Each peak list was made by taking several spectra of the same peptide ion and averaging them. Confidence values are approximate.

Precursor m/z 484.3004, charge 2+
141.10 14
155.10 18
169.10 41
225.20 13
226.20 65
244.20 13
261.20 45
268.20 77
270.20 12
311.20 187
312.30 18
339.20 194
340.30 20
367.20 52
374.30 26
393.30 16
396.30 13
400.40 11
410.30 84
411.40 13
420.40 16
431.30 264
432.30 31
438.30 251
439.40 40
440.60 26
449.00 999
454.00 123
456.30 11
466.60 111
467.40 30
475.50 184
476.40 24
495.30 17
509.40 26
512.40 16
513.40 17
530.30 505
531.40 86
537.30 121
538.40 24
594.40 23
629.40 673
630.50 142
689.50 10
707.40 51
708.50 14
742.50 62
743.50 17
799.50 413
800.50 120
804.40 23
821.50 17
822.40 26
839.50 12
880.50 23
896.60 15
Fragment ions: y2 +NK (261.20), y3 +L (374.30), y4 +G (431.30), y5 +V (530.30), y6 +V (629.40), y7 +L (742.50), y8 +G (799.50), y9^2 +P (449.00), b2 +AP (169.10), b3 +G (226.20), b4 +L (339.20), b5 +V (438.30), b6 +V (537.30), b7 +G (594.40), b8 +L (707.40), b9 +N (821.50), b9-NH3 (804.40), a4 (311.20), a5 (410.30), a6 (509.40), parent-H2O^2 (475.50), y4+i (432.30), b5+i (439.40), y5+i (531.40), b6+i (538.40), y6+i (630.50), b8+i (708.50), y7+i (743.50), y8+i (800.50)
Likeliest peptide: APGLVVGLNK
Probability: 0.99
Mods: none
Formula: C44H78N12O12
Theoretical neutral mass: 966.5862 Da
Matched intensity: 86%
Order not shown by the fragments: none

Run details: Sample: Schizosaccharomyces pombe. Fragmentation type: CID. Low-resolution MS/MS; allow 0.5 m/z on fragment masses.